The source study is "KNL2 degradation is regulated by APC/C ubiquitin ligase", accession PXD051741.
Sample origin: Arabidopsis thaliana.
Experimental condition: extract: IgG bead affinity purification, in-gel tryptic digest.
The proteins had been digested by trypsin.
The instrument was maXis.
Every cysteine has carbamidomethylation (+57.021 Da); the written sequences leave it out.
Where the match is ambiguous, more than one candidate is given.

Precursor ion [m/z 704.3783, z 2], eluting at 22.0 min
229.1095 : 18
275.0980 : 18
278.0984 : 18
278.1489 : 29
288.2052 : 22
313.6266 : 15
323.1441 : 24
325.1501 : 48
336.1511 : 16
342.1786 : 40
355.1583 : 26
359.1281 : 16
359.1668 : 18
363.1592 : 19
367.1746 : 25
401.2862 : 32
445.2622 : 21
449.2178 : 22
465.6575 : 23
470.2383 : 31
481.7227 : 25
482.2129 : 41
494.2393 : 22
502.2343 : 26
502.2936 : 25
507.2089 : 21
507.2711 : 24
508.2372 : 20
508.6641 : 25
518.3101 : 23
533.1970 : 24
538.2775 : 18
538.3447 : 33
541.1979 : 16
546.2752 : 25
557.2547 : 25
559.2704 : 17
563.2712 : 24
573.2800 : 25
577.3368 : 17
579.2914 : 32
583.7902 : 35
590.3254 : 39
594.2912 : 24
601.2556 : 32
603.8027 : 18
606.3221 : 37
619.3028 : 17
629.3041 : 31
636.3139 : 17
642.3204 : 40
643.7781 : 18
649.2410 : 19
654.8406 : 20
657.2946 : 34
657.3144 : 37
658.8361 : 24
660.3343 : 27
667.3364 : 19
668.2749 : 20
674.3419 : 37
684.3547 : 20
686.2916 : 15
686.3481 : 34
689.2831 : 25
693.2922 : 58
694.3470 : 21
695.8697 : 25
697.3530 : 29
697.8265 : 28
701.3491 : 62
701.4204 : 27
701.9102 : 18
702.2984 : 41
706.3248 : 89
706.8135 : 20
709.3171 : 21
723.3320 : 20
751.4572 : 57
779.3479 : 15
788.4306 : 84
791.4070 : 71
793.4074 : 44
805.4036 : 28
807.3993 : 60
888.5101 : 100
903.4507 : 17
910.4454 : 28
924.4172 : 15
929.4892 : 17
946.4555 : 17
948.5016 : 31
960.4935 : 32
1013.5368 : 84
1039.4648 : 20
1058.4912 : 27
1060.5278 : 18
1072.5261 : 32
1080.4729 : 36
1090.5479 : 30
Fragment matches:
288.2052 → y2
401.2862 → y3
502.2343 → b4-H2O
538.3447 → y4
590.3254 → y9²⁺
629.3041 → a5
654.8406 → y10²⁺
657.2946 → b5
695.8697 → p-NH3²⁺
751.4572 → y6
888.5101 → y7
Top hit: VEYQHNVHLIR
Probability: 0.90
Modified residues: none | Molecular formula: C63H98N20O17 | Monoisotopic mass: 1406.7419 Da | Precursor error: +0.1 ppm | Matched intensity: 14% | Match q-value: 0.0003 | Order not fixed by the main ion series: Y3-Q4, N6-V7, I10-R11